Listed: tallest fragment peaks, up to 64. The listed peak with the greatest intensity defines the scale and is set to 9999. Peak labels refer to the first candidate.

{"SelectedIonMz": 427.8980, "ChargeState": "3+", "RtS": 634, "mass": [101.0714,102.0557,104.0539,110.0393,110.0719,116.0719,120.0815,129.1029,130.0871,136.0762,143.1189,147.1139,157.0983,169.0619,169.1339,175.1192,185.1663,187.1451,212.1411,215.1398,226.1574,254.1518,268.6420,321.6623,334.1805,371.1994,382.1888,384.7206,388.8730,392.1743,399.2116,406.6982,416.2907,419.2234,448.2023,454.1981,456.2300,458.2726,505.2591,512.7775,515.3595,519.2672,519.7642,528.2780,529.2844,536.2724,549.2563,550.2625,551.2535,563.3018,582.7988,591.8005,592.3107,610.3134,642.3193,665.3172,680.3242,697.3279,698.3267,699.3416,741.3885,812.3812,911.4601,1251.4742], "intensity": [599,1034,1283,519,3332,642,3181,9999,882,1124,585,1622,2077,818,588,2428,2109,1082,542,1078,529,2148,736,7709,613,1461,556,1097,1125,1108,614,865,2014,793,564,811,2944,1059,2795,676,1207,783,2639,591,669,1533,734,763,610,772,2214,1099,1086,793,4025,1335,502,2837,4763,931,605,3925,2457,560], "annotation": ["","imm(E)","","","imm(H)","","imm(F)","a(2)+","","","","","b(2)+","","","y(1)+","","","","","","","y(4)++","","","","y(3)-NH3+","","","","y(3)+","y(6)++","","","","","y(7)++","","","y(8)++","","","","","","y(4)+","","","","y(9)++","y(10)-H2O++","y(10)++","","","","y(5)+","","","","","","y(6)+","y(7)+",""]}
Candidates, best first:
- VGTIVFEHHSR, very strong, 99%
Mods: none; Elemental formula: C57H88N18O16; Calculated monoisotopic mass: 1280.6626 Da; Precursor error: +7.5 ppm; Explained intensity: 40%; Backbone bonds with an ion: 9 of 10; Taxon: Acididesulfobacillus acetoxydans; Precursor neutral mass: 1280.672 Da; Order taken from the database: H9-S10

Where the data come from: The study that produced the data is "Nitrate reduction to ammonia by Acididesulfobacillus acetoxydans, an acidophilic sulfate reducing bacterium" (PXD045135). Taxon: Acididesulfobacillus acetoxydans. The peptides result from digestion with trypsin. Spectra from Orbitrap Exploris 480, fragmentation method HCD.